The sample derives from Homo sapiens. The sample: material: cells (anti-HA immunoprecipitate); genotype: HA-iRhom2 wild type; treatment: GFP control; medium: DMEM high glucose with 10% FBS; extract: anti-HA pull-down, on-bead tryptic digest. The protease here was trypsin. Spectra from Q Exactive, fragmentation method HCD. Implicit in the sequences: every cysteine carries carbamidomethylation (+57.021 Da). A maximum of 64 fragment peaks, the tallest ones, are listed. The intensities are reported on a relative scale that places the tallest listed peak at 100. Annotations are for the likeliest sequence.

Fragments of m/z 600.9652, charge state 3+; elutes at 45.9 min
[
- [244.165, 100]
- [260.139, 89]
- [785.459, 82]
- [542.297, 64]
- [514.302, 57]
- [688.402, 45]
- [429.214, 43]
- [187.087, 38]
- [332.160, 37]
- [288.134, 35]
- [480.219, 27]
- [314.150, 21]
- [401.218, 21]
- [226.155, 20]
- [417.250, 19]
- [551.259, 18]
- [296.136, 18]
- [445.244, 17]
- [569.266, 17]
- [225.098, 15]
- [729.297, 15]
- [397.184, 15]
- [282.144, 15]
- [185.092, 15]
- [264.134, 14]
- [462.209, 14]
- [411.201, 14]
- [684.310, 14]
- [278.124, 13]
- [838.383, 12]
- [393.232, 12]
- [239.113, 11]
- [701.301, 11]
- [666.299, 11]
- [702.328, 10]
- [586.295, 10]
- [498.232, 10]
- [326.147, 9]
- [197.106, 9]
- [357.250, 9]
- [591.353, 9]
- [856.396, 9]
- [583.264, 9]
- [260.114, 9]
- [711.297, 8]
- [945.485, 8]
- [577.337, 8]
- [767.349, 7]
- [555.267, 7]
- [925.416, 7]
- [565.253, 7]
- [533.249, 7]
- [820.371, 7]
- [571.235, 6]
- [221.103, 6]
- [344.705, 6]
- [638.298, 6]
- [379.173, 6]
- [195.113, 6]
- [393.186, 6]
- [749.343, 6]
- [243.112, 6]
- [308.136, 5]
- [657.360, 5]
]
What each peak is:
226.155	y2-H2O
244.165	y2
260.139	a2
264.134	int PPS-H2O
282.144	int PPS
288.134	b2
296.136	int AAH[Oxidation]
308.136	int AH[Oxidation]T-H2O
314.150	int PSF-H2O
326.147	int AH[Oxidation]T
332.160	int PSF
344.705	y6++
357.250	y3
393.186	b7++
393.232	y7++
397.184	int AAH[Oxidation]T
429.214	int PPSF
445.244	int PSFL
542.297	int PPSFL
555.267	a5
565.253	b5-H2O
583.264	b5
591.353	y5
666.299	b6-H2O
684.310	b6
688.402	y6
767.349	b7-H2O
785.459	y7
838.383	b8-H2O
856.396	b8
945.485	y8
Candidate sequences:
1. TWAAH[Oxidation]TTACPPSFLPK (confidence 60%)
2. TW[Oxidation]AAHTTACPPSFLPK (confidence 10%)
The peaks do not settle the modification site.
Observed mass: 1799.874 Da